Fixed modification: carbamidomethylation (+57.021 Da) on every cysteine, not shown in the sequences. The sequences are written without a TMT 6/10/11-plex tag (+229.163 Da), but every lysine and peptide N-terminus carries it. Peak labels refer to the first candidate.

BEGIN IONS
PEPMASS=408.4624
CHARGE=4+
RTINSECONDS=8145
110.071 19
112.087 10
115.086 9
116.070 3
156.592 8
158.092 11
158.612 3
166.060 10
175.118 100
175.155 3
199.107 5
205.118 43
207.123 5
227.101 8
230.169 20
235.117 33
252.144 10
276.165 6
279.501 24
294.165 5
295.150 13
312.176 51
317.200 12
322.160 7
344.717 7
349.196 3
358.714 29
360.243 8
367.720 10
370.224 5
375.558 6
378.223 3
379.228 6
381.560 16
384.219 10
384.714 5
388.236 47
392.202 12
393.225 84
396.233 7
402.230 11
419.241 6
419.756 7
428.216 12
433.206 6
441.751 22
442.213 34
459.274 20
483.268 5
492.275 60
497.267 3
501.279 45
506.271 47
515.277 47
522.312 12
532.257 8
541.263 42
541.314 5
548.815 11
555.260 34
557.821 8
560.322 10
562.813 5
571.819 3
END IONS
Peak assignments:
Imm-H	110.071
Imm-R-NH3	112.087
y2^2	156.592
y1-NH3	158.092
y1	175.118
internal-PE-CO	199.107
y3^2	205.118
internal-PH-CO	207.123
internal-PE	227.101
intact tag	230.169
internal-PH	235.117
y2-H2O	294.165
y2-NH3	295.150
y2	312.176
b1	317.200
b5^2	358.714
a2	360.243
b2-H2O	370.224
b2	388.236
y3-NH3	392.202
b6-H3PO4^2	393.225
b6-H2O^2	433.206
b7-H3PO4^2	441.751
b6^2	442.213
b3	459.274
b8-H3PO4^2	506.271
y4	522.312
b8^2	555.260
b4	560.322
b9-H3PO4^2	562.813
Peptide matches:
1) SAATRS(+79.97)PELPHR (high, 99%)
Mods: phosphorylation on S6 | Elemental formula: C63[13C]4H113N21[15N]O23P | Calculated monoisotopic mass: 1629.8191 Da | Precursor error: +0.8 ppm | Share of listed intensity explained: 63% | Bonds covered: 10 of 11 | From protein: EF-hand domain-containing protein (CHLRE_09g399215v5, A0A2K3DEV8) | Position in protein: 1202-1213 | Taxon: Chlamydomonas reinhardtii | Order not fixed by the main ion series: P7-E8

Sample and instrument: The sample material stems from Chlamydomonas reinhardtii. Recorded for this sample: method: TMT 6-plex, Q Exactive Plus. Protein digestion was performed with trypsin. Fragmentation: HCD.